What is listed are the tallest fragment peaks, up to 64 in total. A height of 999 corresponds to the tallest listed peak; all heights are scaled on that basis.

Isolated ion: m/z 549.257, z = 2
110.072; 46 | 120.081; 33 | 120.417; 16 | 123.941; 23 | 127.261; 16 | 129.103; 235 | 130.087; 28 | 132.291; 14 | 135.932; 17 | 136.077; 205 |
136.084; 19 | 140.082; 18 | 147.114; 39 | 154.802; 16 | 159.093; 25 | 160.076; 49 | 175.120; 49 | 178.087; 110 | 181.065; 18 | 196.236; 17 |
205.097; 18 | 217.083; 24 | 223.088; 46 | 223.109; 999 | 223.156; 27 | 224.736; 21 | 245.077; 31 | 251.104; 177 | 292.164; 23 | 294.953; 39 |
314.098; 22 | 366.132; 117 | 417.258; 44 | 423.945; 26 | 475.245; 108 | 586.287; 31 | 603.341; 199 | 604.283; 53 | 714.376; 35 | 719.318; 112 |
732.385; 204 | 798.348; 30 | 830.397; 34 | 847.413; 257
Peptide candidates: {"SYDEWNRK": "very high, 99%"}
Molecular formula: C48H68N14O16 | Calculated monoisotopic mass: 1096.4938 Da | Matched intensity: 71% | Bonds covered: 5 of 7 | Precursor neutral mass: 1096.499 Da | Residues the ladder does not order: S1-Y2, N6-R7
Fragment ions:
mz,ion
129.10,y1-H2O
130.09,y1-NH3
136.08,immonium Y
147.11,y1
159.09,immonium W
217.08,internal DE-CO
223.11,a2
245.08,internal DE
251.10,b2
366.13,b3
417.26,y3
603.34,y4
714.38,y5-H2O
732.39,y5
847.41,y6

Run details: This sample is of Homo sapiens origin. The fragmentation method was HCD.